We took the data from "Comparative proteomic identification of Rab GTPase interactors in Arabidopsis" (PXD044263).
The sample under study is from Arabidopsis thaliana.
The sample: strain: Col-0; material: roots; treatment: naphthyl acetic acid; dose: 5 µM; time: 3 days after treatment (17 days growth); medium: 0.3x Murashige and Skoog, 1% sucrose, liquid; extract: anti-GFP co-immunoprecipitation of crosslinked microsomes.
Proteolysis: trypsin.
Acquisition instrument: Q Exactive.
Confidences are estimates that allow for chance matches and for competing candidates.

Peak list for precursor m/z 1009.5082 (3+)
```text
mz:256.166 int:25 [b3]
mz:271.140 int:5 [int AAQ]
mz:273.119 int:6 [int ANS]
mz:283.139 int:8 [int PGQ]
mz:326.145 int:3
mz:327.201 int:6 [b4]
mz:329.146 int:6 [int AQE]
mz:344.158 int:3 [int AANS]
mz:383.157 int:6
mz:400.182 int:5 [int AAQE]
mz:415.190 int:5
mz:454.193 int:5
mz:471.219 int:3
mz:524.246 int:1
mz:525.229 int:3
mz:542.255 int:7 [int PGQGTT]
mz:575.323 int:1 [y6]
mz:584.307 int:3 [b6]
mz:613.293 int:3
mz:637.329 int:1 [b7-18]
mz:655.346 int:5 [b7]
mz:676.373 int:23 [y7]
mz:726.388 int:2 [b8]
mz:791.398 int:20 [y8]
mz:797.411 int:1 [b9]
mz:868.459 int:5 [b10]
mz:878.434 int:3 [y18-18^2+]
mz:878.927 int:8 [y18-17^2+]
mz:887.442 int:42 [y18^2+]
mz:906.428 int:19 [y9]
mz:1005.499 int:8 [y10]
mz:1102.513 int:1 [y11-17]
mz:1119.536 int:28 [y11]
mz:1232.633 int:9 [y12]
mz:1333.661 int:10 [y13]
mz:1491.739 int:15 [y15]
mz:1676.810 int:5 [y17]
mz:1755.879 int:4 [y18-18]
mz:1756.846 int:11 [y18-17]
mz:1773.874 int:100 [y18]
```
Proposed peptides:
* ALAAQEAAAANSAIPGQGTTINVDDTSGGAKR (0.99)
Calculated mass: 3025.5065 Da
Bond coverage: 18 of 31
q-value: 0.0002
Protein match: Ras-related protein RABA2c (RABA2C, Q96283)
Precursor neutral mass: 3025.503 Da
Order taken from the database: A1-A3, Q5-E6, N11-I14, G16-Q17, G18-T19, S27-R32